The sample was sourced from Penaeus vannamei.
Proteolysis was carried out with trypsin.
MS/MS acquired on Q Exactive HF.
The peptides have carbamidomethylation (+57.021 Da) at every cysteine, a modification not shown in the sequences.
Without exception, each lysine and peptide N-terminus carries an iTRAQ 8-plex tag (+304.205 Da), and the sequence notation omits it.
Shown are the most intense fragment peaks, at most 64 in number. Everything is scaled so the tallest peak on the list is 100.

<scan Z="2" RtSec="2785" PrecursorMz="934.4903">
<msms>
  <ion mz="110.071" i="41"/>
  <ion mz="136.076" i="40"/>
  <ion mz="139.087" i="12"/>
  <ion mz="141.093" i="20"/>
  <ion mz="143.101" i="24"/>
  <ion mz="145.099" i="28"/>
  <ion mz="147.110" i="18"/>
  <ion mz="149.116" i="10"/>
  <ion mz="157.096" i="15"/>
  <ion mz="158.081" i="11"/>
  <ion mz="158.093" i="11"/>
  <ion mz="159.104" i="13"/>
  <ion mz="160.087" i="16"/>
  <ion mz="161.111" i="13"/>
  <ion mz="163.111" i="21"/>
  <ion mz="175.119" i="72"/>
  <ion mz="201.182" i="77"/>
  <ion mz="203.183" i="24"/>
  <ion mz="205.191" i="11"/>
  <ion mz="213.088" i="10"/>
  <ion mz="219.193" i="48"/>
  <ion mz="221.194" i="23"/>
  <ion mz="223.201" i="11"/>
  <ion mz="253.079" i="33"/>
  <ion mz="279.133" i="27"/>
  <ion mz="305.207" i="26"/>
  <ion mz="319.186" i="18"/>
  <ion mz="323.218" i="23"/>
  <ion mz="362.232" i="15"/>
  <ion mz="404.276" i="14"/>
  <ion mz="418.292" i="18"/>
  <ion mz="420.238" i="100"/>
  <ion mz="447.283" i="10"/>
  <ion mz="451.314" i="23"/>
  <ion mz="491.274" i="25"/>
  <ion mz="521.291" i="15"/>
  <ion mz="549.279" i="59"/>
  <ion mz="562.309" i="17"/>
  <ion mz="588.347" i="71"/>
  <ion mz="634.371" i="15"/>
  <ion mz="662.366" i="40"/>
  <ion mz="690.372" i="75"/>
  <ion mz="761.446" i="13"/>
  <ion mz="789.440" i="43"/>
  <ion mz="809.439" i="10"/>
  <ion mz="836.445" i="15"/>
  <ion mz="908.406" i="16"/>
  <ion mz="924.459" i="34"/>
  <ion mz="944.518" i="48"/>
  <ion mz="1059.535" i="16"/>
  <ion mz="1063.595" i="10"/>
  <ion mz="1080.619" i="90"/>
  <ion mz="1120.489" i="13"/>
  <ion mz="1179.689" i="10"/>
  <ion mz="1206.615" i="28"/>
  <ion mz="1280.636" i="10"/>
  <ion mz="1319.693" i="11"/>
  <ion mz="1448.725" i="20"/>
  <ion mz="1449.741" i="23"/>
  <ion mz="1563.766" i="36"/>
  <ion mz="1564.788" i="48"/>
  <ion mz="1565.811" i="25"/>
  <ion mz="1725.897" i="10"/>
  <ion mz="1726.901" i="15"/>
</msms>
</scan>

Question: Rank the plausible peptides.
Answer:
- DEIFDLQDQSVVR [99%]

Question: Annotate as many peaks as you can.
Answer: y1 +R at 175.119; y5 at 588.347; y8 +LQD at 944.518; y9 +D at 1059.535; y10 +F at 1206.615; y11 +I at 1319.693; y12 +E at 1448.725; b1 +D at 420.238; b2 +E at 549.279; b3 +I at 662.366; b4 +F at 809.439; b5 +D at 924.459; b8 +LQD at 1280.636; y1-NH3 at 158.093; a2 at 521.291; a3 at 634.371

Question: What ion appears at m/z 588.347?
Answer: The peak at m/z 588.347 is assigned to y5, which represents the last 5 residues (QSVVR), charge 1+.

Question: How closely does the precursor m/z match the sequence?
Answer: Referenced to the computed m/z of 934.4888, the error is +1.6 ppm.

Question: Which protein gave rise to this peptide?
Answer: TBC1 domain family member 23 (C7M84_016768, A0A3R7MKM7), residues 76 to 88.